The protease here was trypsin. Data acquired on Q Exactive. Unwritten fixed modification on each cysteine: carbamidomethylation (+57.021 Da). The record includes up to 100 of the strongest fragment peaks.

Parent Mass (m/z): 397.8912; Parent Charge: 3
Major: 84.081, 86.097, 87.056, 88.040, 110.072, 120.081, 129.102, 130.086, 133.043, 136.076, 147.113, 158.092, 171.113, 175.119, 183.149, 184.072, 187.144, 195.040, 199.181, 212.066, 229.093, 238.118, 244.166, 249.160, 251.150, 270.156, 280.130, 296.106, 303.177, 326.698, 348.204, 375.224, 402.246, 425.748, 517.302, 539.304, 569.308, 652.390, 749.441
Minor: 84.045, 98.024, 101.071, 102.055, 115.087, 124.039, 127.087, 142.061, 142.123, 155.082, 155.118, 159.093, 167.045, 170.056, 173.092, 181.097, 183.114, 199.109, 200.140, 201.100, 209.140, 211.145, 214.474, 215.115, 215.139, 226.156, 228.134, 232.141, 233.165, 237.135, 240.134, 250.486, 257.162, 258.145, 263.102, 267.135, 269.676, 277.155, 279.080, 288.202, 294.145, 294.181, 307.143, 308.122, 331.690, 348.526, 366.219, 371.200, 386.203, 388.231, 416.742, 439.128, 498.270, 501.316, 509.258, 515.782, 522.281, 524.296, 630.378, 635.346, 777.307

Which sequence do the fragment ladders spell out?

The precursor's neutral mass is 1190.652 Da, given m/z 397.8912 and charge 3+.

The y-ion series, read from the C-terminus, with a start of 19.018 (water plus a proton):
y1 175.119: +156.101 = R
y2 232.141: +57.022 = G
y3 303.177: +71.036 = A
y4 402.246: +99.069 = V
y5 539.304: +137.058 = H
y6 652.390: +113.086 = L/I
y7 749.441: +97.051 = P
Beyond the last y ion, up to the whole peptide (MH+): 442.22 = a gap of unknown composition

Sequence with mass gaps: (442.22 Da)PLHVAGR. L is written for L/I.

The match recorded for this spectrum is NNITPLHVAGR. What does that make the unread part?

Gap 442.22 -> NNIT (442.218)
The whole peptide comes to 1190.652 Da, against 1190.652 measured.

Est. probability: 99%
Annotated peaks: immonium L/I 86.097 | y5^2 270.156 | y7^2 375.224 | y5 539.304 | y4 402.246 | immonium H 110.072 | y3 303.177 | y7 749.441 | a1 87.056 | y1 175.119 | internal-PL-CO 183.149 | y6 652.390 | y8^2 425.748 | b2-NH3 212.066 | b2 229.093 | y6^2 326.698 | internal-IT-CO 187.144 | y1-NH3 158.092 | internal-VA 171.113 | internal-LH 251.150 | internal-PLH 348.204 | internal-NI-CO 200.140 | internal-PL 211.145 | internal-HV-CO 209.140 | internal-HV 237.135 | internal-NI 228.134 | internal-IT 215.139 | a2 201.100 | y2 232.141 | internal-TP-H2O 181.097 | y5-NH3 522.281 | y8-H2O^2 416.742 | b6-H2O 635.346 | y2-NH3 215.115 | internal-TP 199.109